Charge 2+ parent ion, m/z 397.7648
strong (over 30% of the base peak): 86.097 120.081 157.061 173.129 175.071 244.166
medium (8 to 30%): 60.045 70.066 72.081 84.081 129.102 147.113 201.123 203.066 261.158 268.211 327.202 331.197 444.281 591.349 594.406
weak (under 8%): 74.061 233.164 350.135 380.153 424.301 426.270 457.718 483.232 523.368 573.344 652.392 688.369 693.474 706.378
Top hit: not identified
Observed mass: 793.515 Da

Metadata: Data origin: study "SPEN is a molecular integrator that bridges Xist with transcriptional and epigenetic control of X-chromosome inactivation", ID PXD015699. Material from Mus musculus was analysed. The peptides come from proteins digested with trypsin. Setup: Q Exactive HF-X, HCD.